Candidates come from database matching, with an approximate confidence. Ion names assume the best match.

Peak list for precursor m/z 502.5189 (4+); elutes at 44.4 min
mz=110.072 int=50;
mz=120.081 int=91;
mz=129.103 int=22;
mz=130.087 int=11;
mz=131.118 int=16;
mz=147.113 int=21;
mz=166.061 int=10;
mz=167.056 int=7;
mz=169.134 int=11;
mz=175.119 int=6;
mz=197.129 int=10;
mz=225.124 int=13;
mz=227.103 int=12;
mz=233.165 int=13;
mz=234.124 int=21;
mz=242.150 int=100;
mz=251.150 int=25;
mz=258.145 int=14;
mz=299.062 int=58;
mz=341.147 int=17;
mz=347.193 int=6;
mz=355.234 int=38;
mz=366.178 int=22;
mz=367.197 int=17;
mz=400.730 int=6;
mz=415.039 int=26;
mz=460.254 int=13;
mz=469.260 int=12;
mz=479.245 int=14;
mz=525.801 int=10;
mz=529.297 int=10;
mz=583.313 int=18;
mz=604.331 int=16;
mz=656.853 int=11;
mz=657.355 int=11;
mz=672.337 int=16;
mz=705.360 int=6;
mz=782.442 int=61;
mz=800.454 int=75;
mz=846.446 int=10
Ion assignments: 147.11 [y1 +K] | 347.19 [y3 +AE] | 604.33 [y6 +GSL] | 800.45 [y8 +PV] | 400.73 [y8²⁺] | 469.26 [y9²⁺ +H] | 525.80 [y10²⁺ +I] | 583.31 [y11²⁺ +D] | 656.85 [y12²⁺ +F] | 242.15 [b2 +LQ] | 355.23 [b3 +L] | 129.10 [y1-H2O] | 130.09 [y1-NH3] | 258.15 [y2-H2O] | 529.30 [y5-H2O] | 782.44 [y8-H2O] | 460.25 [y9-H2O²⁺] | 705.36 [y13-NH3²⁺] | 225.12 [b2-NH3] | 169.13 [internal-PV-CO] | 197.13 [internal-PV] | 227.10 [internal-PE] | 251.15 [internal-IH] | 341.15 [internal-PEN] | 366.18 [internal-DIH] | 110.07 [immonium H] | 120.08 [immonium F] | 657.36 [y12²⁺+i]
Peptide matches:
- LQLPENFDIHPVGSLAEK (very strong, 99%)
Theoretical neutral mass: 2006.0473 Da; Error: -0.4 ppm; Share of listed intensity explained: 77%; From protein: Ankyrin repeat and SOCS box protein 6 (ASB6, Q9NWX5); Location: 340-357; Taxon: Homo sapiens; Measured neutral mass: 2006.046 Da

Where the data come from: Source species: Homo sapiens. Proteins were digested with trypsin. The experiment used HCD for fragmentation.